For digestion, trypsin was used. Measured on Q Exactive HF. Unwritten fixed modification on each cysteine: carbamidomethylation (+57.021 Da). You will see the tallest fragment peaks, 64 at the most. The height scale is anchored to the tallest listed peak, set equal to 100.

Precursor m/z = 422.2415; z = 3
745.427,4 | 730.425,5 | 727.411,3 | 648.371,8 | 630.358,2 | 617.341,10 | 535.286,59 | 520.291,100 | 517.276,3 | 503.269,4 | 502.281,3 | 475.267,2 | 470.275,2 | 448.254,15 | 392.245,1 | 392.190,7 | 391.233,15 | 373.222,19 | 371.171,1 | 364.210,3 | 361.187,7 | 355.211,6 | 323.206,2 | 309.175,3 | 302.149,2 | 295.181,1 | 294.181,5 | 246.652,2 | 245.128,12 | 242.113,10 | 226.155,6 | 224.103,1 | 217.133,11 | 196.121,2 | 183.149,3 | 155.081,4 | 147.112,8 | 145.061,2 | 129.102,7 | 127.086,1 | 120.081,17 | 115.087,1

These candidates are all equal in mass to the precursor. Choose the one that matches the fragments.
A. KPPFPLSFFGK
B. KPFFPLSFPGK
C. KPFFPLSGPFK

Choice C (KPFFPLSGPFK).

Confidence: near certain
Labelled peaks:
120.081,imm(F)
127.086,internal GP-CO
129.102,y1-H2O
145.061,internal SG
147.112,y1
155.081,internal GP
196.121,y3(2+)
217.133,internal PF-CO
224.103,internal SGP-H2O
226.155,b2
242.113,internal SGP
245.128,internal PF
294.181,y2
302.149,internal GPF
309.175,b5(2+)
355.211,b3-H2O
364.210,y7-H2O(2+)
373.222,b3
391.233,y3
448.254,y4
502.281,b4-H2O
503.269,b4-NH3
517.276,y5-H2O
520.291,b4
535.286,y5
617.341,b5
630.358,y6-H2O
648.371,y6
727.411,y7-H2O
730.425,b6
745.427,y7